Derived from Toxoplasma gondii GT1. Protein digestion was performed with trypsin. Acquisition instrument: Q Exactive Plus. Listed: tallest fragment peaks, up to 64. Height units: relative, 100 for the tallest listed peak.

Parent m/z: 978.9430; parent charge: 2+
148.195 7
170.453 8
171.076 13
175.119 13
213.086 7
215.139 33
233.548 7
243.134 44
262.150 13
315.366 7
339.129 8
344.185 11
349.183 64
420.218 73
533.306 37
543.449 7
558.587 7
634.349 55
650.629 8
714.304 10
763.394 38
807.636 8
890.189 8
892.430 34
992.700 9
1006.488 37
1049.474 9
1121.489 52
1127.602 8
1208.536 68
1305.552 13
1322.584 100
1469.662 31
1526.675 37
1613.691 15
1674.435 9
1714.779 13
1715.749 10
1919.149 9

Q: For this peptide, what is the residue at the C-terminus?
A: The residue is arginine (R).

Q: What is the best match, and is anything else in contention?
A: LETSGFNSDNEETLASSR
Match confidence: 99%

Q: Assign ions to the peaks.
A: 175.12 y1 | 262.15 y2 | 349.18 y3 | 420.22 y4 | 533.31 y5 | 634.35 y6 | 763.39 y7 | 892.43 y8 | 1006.49 y9 | 1121.49 y10 | 1208.54 y11 | 1322.58 y12 | 1469.66 y13 | 1526.68 y14 | 1613.69 y15 | 1714.78 y16 | 243.13 b2 | 344.19 b3 | 1305.55 y12-NH3 | 215.14 a2

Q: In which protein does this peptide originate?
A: Uncharacterized protein (TGGT1_217680, S7V1J5), residues 1303 to 1320.